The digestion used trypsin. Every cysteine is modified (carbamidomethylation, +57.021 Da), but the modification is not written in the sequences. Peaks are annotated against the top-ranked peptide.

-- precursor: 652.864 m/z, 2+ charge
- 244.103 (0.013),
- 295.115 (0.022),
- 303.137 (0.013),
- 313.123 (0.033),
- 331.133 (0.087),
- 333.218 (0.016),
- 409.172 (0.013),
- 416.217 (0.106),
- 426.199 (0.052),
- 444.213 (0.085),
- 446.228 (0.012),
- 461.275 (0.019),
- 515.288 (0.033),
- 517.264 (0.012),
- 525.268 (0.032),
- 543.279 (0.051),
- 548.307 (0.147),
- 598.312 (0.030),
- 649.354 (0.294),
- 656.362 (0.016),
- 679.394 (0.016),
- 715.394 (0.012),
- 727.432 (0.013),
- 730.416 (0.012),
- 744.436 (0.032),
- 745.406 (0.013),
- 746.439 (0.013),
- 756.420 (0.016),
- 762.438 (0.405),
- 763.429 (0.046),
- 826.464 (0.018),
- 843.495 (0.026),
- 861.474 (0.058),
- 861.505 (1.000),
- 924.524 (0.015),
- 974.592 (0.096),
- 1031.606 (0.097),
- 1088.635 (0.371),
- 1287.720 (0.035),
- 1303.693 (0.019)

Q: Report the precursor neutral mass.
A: The value is 1303.713 Da, the product of (m/z − 1.00728) and 2.

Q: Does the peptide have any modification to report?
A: No, there is none to report.

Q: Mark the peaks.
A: 333.218 y3 | 461.275 y4 | 548.307 y5 | 649.354 y6 | 762.438 y7 | 861.505 y8 | 974.592 y9 | 1031.606 y10 | 1088.635 y11 | 444.213 b5 | 543.279 b6 | 656.362 b7 | 744.436 y7-H2O | 745.406 y7-NH3 | 843.495 y8-H2O | 426.199 b5-H2O | 525.268 b6-H2O | 416.217 a5 | 515.288 a6

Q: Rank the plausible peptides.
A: SEGGIVLTSQSVK
Certainty: high
Not ruled out: -